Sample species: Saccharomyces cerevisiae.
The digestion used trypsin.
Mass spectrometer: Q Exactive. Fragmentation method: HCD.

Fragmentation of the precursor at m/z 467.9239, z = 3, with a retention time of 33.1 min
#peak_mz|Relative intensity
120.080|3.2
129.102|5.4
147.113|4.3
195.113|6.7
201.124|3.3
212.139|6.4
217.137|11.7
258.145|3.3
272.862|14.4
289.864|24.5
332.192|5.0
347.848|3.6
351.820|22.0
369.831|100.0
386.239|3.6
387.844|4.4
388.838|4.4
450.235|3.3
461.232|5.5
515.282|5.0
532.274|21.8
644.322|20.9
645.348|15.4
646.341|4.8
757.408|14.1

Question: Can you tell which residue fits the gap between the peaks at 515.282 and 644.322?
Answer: The peaks are 129.040 apart, matching glutamate (E) with residue mass 129.043.

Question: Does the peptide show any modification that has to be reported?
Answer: None.

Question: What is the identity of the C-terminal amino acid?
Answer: Lysine, i.e. K.

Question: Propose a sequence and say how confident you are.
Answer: KGSLEEIIAEGQK - 99%

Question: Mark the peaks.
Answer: 147.11: y1+, 332.19: y3+, 461.23: y4+, 532.27: y5+, 645.35: y6+, 386.24: b4+, 515.28: b5+, 258.15: b5++, 644.32: b6+, 757.41: b7+, 129.10: y1-H2O+

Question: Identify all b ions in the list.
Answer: b4, b5, b6 and b7.